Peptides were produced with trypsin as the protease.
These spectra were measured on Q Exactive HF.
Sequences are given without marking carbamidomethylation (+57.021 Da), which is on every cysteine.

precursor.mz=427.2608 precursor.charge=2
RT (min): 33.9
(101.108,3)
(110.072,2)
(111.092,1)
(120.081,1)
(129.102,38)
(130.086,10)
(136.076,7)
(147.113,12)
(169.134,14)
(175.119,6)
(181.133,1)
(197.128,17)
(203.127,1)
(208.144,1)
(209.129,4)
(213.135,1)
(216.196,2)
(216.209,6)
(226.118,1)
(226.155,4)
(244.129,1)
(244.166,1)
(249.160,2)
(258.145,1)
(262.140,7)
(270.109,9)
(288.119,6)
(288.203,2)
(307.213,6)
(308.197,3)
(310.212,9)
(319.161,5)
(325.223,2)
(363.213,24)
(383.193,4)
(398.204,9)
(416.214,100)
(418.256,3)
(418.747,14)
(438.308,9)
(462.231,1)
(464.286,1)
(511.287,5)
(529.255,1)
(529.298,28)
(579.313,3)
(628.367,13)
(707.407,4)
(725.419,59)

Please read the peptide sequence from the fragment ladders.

For the precursor at m/z 427.2608 in charge state 2+, the neutral mass is 852.507 Da.

y series, C-terminal residue first, counted from water plus a proton (19.018):
y1 147.113: +128.095 = K
y2 262.140: +115.027 = D
y3 319.161: +57.021 = G
y4 416.214: +97.053 = P
y5 529.298: +113.084 = L/I
y6 628.367: +99.069 = V
y7 725.419: +97.052 = P
Gap from the last y ion to MH+: 128.10 = K

b ladder, starting at 1.007 for a proton, read from the N-terminus:
b2 226.155: +225.148 = a gap that could be K + P
b3 325.223: +99.068 = V
b4 438.308: +113.085 = L/I
b? 707.407: +269.099 = a gap that this step does not resolve
From the last b ion to the whole peptide (MH+ - H2O): 128.10 = K

The peptide KPVLPGDK is the match, with a theoretical mass of 852.507 Da. The mass differences alone cannot distinguish L from I.

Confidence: 0.99
Fragment assignments: a1 = 101.108, y1-H2O = 129.102, y1-NH3 = 130.086, y1 = 147.113, internal PV-CO = 169.134, internal PV = 197.128, b2-H2O = 208.144, b2-NH3 = 209.129, b2 = 226.155, y2-H2O = 244.129, y2 = 262.140, internal PGD = 270.109, b3-H2O = 307.213, b3-NH3 = 308.197, internal PVL = 310.212, y3 = 319.161, b3 = 325.223, y7(2+) = 363.213, internal LPGD = 383.193, y4-H2O = 398.204, y4 = 416.214, parent-H2O(2+) = 418.256, parent-NH3(2+) = 418.747, b4 = 438.308, internal PVLPG = 464.286, y5-H2O = 511.287, y5 = 529.298, internal PVLPGD = 579.313, y6 = 628.367, b7 = 707.407, y7 = 725.419